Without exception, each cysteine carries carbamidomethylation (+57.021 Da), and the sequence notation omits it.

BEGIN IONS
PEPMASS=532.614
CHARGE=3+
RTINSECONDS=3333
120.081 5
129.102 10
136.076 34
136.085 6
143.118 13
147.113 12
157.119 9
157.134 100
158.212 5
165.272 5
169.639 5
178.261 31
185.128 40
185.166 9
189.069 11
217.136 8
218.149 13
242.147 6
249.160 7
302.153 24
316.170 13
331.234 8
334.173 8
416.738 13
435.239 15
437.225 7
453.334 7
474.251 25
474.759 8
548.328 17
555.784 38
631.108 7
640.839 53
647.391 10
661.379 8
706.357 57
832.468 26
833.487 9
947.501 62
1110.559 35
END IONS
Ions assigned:
* 147.113 = y1+
* 435.239 = y3+
* 548.328 = y4+
* 647.391 = y5+
* 832.468 = y7+
* 416.738 = y7++
* 947.501 = y8+
* 474.251 = y8++
* 1110.559 = y9+
* 555.784 = y9++
* 640.839 = y11++
* 706.357 = y12++
* 185.128 = b2+
* 316.170 = b3+
* 129.102 = y1-H2O+
* 157.134 = a2+
* 189.069 = int(MG)
* 302.153 = int(LMG)
* 334.173 = int(GLY)
* 136.076 = immonium Y
First choice: ALMGLYN(+0.98)GQVLCKK
Chance of being right: 0.99
Modified residues: deamidation on N7; Molecular formula: C70H118N18O20S2; Backbone bonds with an ion: 9 of 13; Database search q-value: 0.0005; Protein match: Trifunctional enzyme subunit alpha, mitochondrial (Hadha, Q8BMS1); Location: 338-351; Organism: Mus musculus; Residues whose order the peaks leave open: A1-L2, G4-L5, G8-Q9, C12-K13

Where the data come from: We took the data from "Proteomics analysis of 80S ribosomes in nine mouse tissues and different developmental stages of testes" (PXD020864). Sample source (organism): Mus musculus. Experimental condition: material: liver; time: adult; extract: 80S ribosome (monosome) proteins. Protease for the digest: trypsin. Mass spectrometer: Orbitrap Fusion Lumos. Fragmentation method: HCD.